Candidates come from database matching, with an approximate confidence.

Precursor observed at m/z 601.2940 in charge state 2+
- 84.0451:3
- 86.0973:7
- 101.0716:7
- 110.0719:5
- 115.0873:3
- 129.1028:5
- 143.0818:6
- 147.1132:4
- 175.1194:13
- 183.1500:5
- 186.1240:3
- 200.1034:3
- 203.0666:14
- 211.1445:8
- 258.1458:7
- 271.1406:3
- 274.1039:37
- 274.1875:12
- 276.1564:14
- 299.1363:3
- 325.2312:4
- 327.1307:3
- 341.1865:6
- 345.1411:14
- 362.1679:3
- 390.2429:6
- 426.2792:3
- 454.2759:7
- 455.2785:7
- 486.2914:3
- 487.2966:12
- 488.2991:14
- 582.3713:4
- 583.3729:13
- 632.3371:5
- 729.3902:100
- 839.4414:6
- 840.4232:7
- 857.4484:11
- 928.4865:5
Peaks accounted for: 175.1194 [y1 +R], 274.1875 [y2 +V], 632.3371 [y6], 729.3902 [y7 +P], 857.4484 [y8 +Q], 928.4865 [y9 +A], 203.0666 [b2 +SD], 274.1039 [b3 +A], 345.1411 [b4 +A], 839.4414 [y8-H2O], 840.4232 [y8-NH3], 327.1307 [b4-H2O], 115.0873 [internal AA-CO], 143.0818 [internal AA], 200.1034 [internal AQ], 271.1406 [internal AAQ], 84.0451 [imm(E-H2O)], 101.0716 [imm(Q)]
Peptide matches:
1. SDAAQPSAAEVR: 99%
Modifications: none; Theoretical neutral mass: 1200.5735 Da; Precursor error: -0.0 ppm; Cleavages seen: 7 of 11; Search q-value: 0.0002; Organism: Streptomyces rimosus; Order taken from the database: S1-D2, S7-E10

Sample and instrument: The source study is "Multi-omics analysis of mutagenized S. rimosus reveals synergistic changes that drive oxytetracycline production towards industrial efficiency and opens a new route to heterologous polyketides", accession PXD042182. Organism of origin: Streptomyces rimosus subsp. rimosus. Sample details: material: cells. Protease for the digest: trypsin. The spectra were recorded on Q Exactive HF. Multiply charged fragments may be listed at their singly charged m/z, since the data were charge-deconvoluted.